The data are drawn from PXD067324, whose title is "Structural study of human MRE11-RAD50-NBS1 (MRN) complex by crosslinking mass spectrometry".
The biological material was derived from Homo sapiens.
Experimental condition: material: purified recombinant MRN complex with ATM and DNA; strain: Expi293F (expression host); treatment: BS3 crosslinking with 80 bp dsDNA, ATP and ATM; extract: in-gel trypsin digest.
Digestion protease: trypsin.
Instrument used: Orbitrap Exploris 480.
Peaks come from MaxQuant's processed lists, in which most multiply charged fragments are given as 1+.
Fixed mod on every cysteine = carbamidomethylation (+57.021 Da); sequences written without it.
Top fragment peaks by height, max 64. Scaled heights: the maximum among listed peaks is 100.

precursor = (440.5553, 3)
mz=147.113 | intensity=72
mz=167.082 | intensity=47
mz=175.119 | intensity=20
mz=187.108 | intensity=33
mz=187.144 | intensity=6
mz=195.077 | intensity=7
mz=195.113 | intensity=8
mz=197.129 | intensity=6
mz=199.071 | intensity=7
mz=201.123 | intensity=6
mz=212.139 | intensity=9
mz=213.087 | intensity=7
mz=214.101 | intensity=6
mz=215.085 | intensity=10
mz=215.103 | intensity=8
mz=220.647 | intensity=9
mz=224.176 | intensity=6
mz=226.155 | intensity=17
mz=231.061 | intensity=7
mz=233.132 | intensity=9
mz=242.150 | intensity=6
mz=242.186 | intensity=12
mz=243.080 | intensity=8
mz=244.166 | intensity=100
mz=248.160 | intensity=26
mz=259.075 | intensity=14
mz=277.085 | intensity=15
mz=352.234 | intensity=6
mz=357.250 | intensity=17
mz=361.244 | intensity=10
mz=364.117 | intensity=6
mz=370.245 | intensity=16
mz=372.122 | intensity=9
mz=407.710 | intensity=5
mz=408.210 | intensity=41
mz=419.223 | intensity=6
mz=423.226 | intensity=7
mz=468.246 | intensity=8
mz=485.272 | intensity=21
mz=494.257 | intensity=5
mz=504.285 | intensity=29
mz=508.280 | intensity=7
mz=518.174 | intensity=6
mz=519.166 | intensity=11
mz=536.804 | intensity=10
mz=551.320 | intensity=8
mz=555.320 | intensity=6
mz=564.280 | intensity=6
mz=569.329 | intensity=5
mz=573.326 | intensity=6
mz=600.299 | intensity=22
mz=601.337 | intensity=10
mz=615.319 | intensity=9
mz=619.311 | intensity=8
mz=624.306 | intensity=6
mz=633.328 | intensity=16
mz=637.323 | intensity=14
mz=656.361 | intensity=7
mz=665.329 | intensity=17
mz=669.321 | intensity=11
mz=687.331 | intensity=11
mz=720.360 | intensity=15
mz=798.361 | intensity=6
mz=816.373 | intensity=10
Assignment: KLQDDSEM[Oxidation]LPK [99%]
Modifications: oxidation on M8 | Molecular formula: C55H94N14O21S | Mass error: +0.2 ppm | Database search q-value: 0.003 | Organism: Homo sapiens | Observed mass: 1318.644 Da | Specificity: one end was not made by the enzyme
Fragment assignments: 147.113 y(1), 224.176 b(2)-H2O, 226.155 y(2)-H2O, 231.061 DD internal, 242.150 LQ internal, 242.186 b(2), 244.166 y(2), 259.075 EM[Oxidation]-H2O internal, 277.085 EM[Oxidation] internal, 352.234 b(3)-H2O, 357.250 y(3), 364.117 SEM[Oxidation] internal, 370.245 b(3), 419.223 precursor-CH4SO 3+, 468.246 b(4)-NH3, 485.272 b(4), 504.285 y(4), 569.329 y(5)-CH4SO, 600.299 b(5), 615.319 y(5)-H2O, 633.328 y(5), 656.361 y(6)-CH4SO, 669.321 b(6)-H2O, 687.331 b(6), 720.360 y(6), 798.361 b(7)-H2O, 816.373 b(7)